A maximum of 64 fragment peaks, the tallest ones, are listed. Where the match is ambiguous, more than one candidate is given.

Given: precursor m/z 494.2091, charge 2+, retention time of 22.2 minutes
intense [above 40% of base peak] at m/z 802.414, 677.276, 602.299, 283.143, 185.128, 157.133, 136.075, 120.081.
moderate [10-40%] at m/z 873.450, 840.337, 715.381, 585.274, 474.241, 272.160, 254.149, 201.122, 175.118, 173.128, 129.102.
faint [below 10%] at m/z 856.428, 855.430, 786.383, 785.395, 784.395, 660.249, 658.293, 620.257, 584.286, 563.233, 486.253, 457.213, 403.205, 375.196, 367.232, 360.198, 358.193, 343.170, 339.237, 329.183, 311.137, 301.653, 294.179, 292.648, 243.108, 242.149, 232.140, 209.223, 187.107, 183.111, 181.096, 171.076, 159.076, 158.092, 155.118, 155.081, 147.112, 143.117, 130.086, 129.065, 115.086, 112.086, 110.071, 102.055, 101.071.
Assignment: FYGGC(cam)GGNR
Probability correct: 99%
Not ruled out: none
Modified residues: carbamidomethylation on C5 | Backbone bonds with an ion: 6 of 8 | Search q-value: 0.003 | Source protein: Amyloid-beta precursor protein (APP, P05067) | Location: 320-328 | Species: Homo sapiens | Measured neutral mass: 986.404 Da | Order taken from the database: G6-N8
What each peak is: 112.086 = immonium R-NH3, 120.081 = immonium F, 136.075 = immonium Y, 158.092 = y1-NH3, 175.118 = y1, 283.143 = a2, 311.137 = b2, 403.205 = y4, 563.233 = y5, 620.257 = y6, 660.249 = y7-NH3, 677.276 = y7, 840.337 = y8

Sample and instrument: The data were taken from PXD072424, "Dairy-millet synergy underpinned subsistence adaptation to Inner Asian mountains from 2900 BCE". Species of origin: Homo sapiens. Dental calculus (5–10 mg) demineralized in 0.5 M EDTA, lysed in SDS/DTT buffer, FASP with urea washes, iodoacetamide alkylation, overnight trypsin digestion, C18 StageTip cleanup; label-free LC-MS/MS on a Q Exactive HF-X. Sample details: material: dental calculus; extract: EDTA demineralization, FASP tryptic digest. The protease used was trypsin.